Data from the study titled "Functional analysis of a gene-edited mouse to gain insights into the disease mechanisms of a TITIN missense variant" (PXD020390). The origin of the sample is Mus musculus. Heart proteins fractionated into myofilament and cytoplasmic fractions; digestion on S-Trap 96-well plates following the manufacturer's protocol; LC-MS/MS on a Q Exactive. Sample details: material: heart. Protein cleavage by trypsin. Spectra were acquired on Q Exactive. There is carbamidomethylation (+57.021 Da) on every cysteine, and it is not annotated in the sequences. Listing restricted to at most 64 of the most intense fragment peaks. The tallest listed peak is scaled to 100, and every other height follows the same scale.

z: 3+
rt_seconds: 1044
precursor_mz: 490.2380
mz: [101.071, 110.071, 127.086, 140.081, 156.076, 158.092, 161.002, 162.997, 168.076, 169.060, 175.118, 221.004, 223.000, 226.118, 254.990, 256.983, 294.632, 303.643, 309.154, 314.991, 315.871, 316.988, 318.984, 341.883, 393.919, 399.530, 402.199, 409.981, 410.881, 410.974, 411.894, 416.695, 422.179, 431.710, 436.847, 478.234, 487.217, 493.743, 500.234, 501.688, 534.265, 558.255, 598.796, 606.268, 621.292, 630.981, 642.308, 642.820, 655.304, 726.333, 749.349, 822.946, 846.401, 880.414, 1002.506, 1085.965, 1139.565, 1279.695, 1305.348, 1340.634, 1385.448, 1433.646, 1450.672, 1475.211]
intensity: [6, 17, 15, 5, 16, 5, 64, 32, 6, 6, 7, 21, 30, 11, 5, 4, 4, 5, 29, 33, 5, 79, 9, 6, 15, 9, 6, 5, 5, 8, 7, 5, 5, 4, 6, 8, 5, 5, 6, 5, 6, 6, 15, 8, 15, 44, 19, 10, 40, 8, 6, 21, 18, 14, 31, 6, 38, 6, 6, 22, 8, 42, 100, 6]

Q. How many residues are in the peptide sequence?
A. 14 residues.

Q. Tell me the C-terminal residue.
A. It is arginine (R).

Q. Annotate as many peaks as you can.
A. a1 at 101.071, immonium H at 110.071, a2 at 158.092, b2-H2O at 168.076, b2-NH3 at 169.060, y1 at 175.118, b6-NH3^2+ at 303.643, y11^3+ at 399.530, y5 at 534.265, y11^2+ at 598.796, b6-NH3 at 606.268, y6 at 621.292, y12^2+ at 642.308, y7 at 749.349, y8 at 846.401, y9 at 1002.506, y10 at 1139.565, y13 at 1340.634

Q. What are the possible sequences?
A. QGSGHRPQSSQGSR
Assignment confidence: 0.99
Alternative assignments: n/a